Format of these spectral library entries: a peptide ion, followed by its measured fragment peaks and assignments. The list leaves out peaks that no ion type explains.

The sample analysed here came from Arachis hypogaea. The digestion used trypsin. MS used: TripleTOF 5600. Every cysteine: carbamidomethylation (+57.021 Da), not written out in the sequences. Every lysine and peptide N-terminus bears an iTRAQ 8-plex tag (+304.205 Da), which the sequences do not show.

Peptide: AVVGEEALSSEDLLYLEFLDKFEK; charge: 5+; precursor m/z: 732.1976
305.213 2218 [cleaved tag]
376.249 8350 [b1]
419.137 1146 [int(SSED)]
447.323 1510 [a2]
451.316 3069 [y1]
475.315 10000 [b2]
574.383 4626 [b3]
580.350 1722 [y2]
631.407 3677 [b4]
727.433 1018 [y3]
760.444 4202 [b5]
832.464 908 [y8^2]
889.505 2395 [b6]
960.531 2747 [b7]
1159.729 2080 [y4]
Est. probability: 0.99